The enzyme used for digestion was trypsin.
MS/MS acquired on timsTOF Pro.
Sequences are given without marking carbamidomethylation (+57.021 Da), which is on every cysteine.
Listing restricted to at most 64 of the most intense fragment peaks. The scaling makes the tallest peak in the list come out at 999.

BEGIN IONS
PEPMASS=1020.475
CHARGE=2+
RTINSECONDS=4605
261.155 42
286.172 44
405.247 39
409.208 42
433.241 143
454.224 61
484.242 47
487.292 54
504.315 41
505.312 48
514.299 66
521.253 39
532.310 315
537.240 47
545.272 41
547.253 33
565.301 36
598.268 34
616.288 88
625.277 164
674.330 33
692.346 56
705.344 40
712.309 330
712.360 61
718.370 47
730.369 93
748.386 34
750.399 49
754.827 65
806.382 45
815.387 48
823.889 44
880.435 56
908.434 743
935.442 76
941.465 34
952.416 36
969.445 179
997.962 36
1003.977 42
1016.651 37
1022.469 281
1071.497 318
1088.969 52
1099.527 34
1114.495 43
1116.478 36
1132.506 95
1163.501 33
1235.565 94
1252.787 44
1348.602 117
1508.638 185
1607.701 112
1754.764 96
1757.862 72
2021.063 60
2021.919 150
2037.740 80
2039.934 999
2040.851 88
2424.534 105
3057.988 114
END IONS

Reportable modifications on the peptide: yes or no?
No modification to report.

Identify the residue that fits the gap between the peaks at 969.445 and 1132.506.
Taking the difference yields 163.061, in agreement with tyrosine (Y), residue mass 163.063.

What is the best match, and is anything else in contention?
* ATLFVCNYYPVSSEDFK (prob. 0.99)

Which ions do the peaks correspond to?
409.208 y3 +DFK, 625.277 y5 +SE, 712.309 y6 +S, 908.434 y8 +PV, 1071.497 y9 +Y, 1348.602 y11 +NY, 1508.638 y12 +C, 754.827 y12 2+, 1607.701 y13 +V, 1754.764 y14 +F, 286.172 b3 +ATL, 433.241 b4 +F, 532.310 b5 +V, 692.346 b6 +C, 806.382 b7 +N, 969.445 b8 +Y, 1132.506 b9 +Y, 514.299 b5-H2O, 674.330 b6-H2O, 952.416 b8-NH3, 1114.495 b9-H2O, 405.247 a4, 504.315 a5, 2039.934 parent

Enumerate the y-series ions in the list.
y3, y5, y6, y8, y9, y11, y12, y13 and y14.

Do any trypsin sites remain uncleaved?
It has none.